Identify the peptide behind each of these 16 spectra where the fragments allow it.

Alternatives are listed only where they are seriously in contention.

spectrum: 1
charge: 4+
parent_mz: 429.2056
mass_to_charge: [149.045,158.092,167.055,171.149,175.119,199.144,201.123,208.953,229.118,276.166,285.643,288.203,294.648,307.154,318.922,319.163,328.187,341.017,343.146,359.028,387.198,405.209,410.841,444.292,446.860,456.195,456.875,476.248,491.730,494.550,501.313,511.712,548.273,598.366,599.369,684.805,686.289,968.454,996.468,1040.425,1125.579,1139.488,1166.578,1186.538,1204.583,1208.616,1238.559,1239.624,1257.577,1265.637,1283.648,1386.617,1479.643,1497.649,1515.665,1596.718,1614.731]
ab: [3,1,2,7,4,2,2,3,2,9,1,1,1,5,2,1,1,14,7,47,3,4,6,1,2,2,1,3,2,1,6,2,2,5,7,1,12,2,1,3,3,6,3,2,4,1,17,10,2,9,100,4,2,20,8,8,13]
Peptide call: VVEEAPSIFLDAETR with a calcium ion in place of two protons (+37.947 Da); the site is not settled [probable]
Fragment matches:
y1-NH3 158.09
a2 171.15
y1 175.12
b2 199.14
y2 276.17
b3 328.19
y3-H2O 387.20
y3 405.21
y4 476.25
y12-H2O^2+ 684.81
y10 1186.54
b11 1238.56
y11 1257.58
y12 1386.62
y13-H2O 1497.65
y13 1515.67
y14-H2O 1596.72
y14 1614.73

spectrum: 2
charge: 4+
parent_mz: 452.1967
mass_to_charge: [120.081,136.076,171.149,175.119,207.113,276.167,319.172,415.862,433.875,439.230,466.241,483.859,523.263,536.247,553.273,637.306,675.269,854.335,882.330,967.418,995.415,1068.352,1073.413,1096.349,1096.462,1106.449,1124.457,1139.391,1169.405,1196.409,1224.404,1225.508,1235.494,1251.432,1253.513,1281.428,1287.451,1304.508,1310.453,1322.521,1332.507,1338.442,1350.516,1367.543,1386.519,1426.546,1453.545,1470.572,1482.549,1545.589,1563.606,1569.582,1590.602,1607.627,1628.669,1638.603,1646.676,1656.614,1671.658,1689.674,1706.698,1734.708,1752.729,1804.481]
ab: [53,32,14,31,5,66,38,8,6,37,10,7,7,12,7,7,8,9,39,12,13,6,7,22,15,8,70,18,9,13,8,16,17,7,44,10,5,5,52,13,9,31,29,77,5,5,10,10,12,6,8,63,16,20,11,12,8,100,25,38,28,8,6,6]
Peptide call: VVHSYEELEENYTR and a calcium ion in place of two protons (+37.947 Da), position not fixed by the fragments [probable]
Fragment matches:
Imm-Y 136.08
a2 171.15
y1 175.12
y2 276.17
y3 439.23
y4-NH3 536.25
y4 553.27
b11-H2O^2+ 675.27
a7 854.34
b7 882.33
a8 967.42
b8 995.42
y8-H2O 1073.41
a9 1096.46
b9-H2O 1106.45
b9 1124.46
b10-H2O 1235.49
b11-NH3 1350.52
b11 1367.54
y11-NH3 1453.55
y11 1470.57
y12-NH3 1590.60
y12 1607.63
y13-NH3 1689.67
y13 1706.70

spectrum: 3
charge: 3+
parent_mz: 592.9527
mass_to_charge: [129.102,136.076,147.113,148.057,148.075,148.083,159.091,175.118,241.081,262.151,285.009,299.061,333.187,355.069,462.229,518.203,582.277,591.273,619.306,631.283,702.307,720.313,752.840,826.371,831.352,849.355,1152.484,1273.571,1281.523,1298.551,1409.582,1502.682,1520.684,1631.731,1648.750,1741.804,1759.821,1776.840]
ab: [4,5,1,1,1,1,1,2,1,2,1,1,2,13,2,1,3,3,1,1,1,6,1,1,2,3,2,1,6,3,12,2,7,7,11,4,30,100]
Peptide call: KQELEEILHDLESR and a calcium ion in place of two protons (+37.947 Da), position not fixed by the fragments [possible]
Fragment matches:
y1 175.12
y2 262.15
y5 619.31
b10 1273.57
y12-H2O 1502.68
y12 1520.68
y13-NH3 1631.73
y13 1648.75
precursor 1776.84

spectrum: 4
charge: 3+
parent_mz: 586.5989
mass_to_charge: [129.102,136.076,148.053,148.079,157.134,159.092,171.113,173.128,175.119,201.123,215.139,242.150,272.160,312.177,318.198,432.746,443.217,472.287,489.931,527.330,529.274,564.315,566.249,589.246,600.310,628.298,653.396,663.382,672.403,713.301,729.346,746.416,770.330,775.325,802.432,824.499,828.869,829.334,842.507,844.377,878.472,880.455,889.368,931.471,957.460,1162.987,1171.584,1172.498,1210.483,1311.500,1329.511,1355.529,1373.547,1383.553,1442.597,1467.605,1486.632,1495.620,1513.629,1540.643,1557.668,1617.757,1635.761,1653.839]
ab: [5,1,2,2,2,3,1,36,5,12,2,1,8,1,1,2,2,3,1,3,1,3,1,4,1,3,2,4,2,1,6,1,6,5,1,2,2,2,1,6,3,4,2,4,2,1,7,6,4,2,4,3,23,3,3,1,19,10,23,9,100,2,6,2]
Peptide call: TVAIYSEQDTGQMHR and a sodium ion in place of a proton (+21.982 Da), position not fixed by the fragments [probable]
Fragment matches:
Imm-Y 136.08
y2-NH3^2+ 148.08
int. VA 171.11
a2 173.13
y1 175.12
b2 201.12
b3 272.16
y2 312.18
y3 443.22
y5 628.30
y6 729.35
y13-H2O^2+ 770.33
y14^2+ 828.87
y7 844.38
y10 1210.48
y11-H2O 1355.53
y11 1373.55
y12 1486.63
y13-NH3 1540.64
y13 1557.67

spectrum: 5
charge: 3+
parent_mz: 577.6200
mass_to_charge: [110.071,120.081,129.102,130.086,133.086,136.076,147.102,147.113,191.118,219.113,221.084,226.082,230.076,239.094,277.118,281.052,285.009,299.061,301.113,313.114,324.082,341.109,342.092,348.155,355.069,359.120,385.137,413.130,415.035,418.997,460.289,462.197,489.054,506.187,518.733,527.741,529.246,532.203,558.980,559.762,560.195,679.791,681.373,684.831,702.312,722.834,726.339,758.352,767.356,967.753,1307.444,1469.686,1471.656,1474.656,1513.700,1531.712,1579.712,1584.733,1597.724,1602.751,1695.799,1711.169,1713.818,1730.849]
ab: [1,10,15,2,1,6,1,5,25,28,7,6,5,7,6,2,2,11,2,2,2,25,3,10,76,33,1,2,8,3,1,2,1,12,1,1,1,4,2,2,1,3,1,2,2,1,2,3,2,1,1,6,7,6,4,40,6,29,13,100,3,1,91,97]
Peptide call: no reliable match

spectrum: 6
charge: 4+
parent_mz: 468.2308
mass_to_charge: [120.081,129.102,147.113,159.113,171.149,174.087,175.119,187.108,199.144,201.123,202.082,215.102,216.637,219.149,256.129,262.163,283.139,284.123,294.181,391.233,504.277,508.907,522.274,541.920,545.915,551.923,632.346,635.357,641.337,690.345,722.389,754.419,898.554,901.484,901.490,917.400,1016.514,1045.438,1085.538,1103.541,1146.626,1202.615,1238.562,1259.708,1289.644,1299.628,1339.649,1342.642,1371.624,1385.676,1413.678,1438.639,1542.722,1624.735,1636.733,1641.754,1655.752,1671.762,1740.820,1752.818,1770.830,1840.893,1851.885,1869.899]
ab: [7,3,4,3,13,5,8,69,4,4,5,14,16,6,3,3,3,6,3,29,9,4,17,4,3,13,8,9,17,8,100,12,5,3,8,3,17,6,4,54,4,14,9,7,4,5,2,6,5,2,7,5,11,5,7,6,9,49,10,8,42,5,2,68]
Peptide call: no confident match

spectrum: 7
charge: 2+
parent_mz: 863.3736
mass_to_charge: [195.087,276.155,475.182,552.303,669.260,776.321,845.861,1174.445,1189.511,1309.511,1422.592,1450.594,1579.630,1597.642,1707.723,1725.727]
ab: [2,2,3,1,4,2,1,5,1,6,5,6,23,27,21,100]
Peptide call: GHENVEAAQAEYIEK, carrying a calcium ion in place of two protons (+37.947 Da) at an undetermined site [possible]
Fragment matches:
b2 195.09
y2 276.16
y4 552.30
b12^2+ 669.26
b11 1174.45
y10 1189.51
a13 1422.59
b13 1450.59
b14 1579.63

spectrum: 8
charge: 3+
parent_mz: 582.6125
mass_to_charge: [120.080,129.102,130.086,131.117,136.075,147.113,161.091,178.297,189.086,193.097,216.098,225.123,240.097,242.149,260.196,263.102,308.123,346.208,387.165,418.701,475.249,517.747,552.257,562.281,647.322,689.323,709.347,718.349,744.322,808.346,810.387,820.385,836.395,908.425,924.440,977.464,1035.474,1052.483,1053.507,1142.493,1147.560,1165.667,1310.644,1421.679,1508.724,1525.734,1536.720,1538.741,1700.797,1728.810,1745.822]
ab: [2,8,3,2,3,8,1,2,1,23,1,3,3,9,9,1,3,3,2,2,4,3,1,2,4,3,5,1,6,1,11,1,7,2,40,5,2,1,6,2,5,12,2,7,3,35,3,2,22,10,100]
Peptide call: [Carbamidomethyl]-YSQKEDKYEEEIK [probable]
Fragment matches:
y1-H2O 129.10
y1-NH3 130.09
Imm-Y 136.08
y1 147.11
a1 193.10
y2 260.20
b2 308.12
y5 647.32
b6 808.35
y6 810.39
y8 1053.51
y10 1310.64
y11-NH3 1421.68
y12 1525.73
precursor 1745.82

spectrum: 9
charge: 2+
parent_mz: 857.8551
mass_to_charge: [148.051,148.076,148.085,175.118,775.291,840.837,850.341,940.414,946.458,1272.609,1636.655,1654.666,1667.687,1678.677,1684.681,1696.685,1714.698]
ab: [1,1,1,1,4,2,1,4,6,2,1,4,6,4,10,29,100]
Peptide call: KFEEEGNPYYSSAR, carrying a calcium ion in place of two protons (+37.947 Da) at an undetermined site [possible]
Fragment matches:
y1 175.12
y8-NH3 940.41
precursor 1714.70

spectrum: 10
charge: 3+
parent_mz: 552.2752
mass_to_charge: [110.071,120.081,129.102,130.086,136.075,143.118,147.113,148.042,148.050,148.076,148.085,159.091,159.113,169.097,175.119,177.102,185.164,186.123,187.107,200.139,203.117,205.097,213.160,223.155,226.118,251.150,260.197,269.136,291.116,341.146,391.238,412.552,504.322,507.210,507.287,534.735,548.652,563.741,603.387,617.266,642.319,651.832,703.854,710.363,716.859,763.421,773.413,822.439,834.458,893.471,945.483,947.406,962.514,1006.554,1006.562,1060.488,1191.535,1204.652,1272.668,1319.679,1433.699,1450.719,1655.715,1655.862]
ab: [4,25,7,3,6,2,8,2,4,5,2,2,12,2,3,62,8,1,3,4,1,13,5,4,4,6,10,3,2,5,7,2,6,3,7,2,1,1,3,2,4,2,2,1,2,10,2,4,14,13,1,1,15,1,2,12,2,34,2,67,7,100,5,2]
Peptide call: GFMDGK[Carbamidomethyl]QAC[Carbamidomethyl]VLMIK [likely]
Fragment matches:
Imm-F 120.08
y1-H2O 129.10
y1-NH3 130.09
y1 147.11
a2 177.10
int. VL-CO 185.16
b2 205.10
int. VL 213.16
y2 260.20
y3 391.24
y4 504.32
y5 603.39
y11-NH3^2+ 651.83
y12-H2O^2+ 716.86
y6 763.42
y7 834.46
y8-NH3 945.48
y8 962.51
y10 1204.65
y11 1319.68
y12-NH3 1433.70
y12 1450.72

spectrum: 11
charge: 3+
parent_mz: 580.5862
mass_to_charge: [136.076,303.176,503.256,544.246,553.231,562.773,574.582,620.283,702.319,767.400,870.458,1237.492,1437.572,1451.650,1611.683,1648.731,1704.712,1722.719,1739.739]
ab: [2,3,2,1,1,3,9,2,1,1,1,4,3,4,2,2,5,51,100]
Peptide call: QC[Carbamidomethyl]ANLQNAIADAEQR and a calcium ion in place of two protons (+37.947 Da), position not fixed by the fragments [possible]
Fragment matches:
y2 303.18
y4 503.26
precursor-H2O^3+ 574.58
b11 1237.49
b13 1437.57
y13 1451.65
y14 1611.68
precursor 1739.74

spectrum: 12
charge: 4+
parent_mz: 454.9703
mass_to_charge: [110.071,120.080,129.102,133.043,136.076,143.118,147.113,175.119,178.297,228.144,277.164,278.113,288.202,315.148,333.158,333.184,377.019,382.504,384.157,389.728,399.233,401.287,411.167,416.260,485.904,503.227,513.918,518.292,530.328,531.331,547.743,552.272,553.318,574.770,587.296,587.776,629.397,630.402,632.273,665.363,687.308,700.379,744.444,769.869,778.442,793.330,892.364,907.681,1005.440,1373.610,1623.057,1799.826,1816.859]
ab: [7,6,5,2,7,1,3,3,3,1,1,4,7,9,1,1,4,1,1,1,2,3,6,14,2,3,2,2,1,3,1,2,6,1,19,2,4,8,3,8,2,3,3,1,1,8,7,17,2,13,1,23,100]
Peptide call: AAHIFNEALVC[Carbamidomethyl]HQIR with a calcium ion in place of two protons (+37.947 Da) (unlocalised) [probable]
Fragment matches:
Imm-H 110.07
Imm-F 120.08
Imm-C(cam) 133.04
y1 175.12
y4^2+ 277.16
y2 288.20
y3-NH3 399.23
b7^2+ 411.17
y3 416.26
b9^2+ 503.23
y4 553.32
b8 892.36
b9 1005.44
precursor 1816.86

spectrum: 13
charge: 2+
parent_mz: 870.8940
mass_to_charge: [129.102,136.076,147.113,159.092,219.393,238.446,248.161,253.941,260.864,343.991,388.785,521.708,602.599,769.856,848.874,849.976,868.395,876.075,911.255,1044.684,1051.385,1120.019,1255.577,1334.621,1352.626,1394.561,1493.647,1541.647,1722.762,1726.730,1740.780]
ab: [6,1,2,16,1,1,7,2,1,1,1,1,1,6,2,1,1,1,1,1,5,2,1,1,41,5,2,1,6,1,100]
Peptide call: AMWPDGQQDITEVTK plus a sodium ion in place of a proton (+21.982 Da), site not determined [probable]
Fragment matches:
y1-H2O 129.10
y1 147.11
Imm-W 159.09
y2 248.16
y13^2+ 769.86
b9 1051.39
y11 1255.58
y12-H2O 1334.62
y12 1352.63
b12 1394.56
b13 1493.65
precursor 1740.78

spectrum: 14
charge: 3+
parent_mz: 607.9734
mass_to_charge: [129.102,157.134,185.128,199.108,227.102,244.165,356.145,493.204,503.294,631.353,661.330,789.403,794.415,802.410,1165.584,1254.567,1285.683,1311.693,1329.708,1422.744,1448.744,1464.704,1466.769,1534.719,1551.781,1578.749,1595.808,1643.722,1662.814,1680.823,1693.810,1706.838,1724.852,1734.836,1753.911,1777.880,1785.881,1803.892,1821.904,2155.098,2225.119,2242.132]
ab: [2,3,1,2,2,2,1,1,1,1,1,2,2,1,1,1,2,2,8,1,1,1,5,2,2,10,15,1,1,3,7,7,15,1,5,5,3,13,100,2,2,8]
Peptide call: unidentified

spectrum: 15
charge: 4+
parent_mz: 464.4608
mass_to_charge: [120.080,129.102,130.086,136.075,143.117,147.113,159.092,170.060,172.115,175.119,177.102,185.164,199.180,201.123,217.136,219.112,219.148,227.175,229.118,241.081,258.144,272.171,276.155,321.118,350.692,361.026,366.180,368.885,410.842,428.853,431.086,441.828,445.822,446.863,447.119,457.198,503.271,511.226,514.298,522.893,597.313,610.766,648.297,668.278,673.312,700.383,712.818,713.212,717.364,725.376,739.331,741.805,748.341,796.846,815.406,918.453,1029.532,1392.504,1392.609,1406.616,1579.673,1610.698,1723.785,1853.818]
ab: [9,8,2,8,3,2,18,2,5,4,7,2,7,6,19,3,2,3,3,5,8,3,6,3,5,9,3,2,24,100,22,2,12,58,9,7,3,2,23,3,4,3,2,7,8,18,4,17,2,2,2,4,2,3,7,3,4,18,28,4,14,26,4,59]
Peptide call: MLDAEDIVNTARPDEK, carrying a calcium ion in place of two protons (+37.947 Da) at an undetermined site [probable]
Fragment matches:
y1-H2O 129.10
y1-NH3 130.09
y1 147.11
a2 217.14
y2-H2O 258.14
y2 276.16
y11^2+ 648.30
y12^2+ 712.82
b6 713.21
y13-H2O^2+ 739.33
y13^2+ 748.34
y14-H2O^2+ 796.85
y9 1029.53
y12-H2O 1406.62
b14 1579.67
y14 1610.70
y15 1723.79

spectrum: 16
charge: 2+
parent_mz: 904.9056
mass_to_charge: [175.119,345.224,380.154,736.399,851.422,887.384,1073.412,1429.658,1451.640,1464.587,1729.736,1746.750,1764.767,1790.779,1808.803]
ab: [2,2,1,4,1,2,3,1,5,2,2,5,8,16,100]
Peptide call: NKDQGTYEDYVEGLR, carrying a sodium ion in place of a proton (+21.982 Da) at an undetermined site [possible]
Fragment matches:
y1 175.12
y3 345.22
b3 380.15
y6 736.40
y7 851.42
b9 1073.41
y12 1429.66
b12 1464.59
precursor 1808.80

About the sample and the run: Sample source (organism): Homo sapiens. Affinity purification-mass spectrometry of Twin-Strep-tagged PD-1 expressed in Jurkat T cells to define the PD-1 interactome after contact with Raji B cells, with or without PD-L1 and the superantigen SEE. Cells were lysed before or 2 and 5 min after contact, with untagged PD-1 Jurkat cells as specificity controls, in three biological replicates. The runs here are peak lists from data-dependent runs used for spectral library building. Cleaved with trypsin. Analysis was carried out on Orbitrap Fusion Lumos. Fragment m/z values are singly charged equivalents where a charge could be assigned, and as recorded otherwise.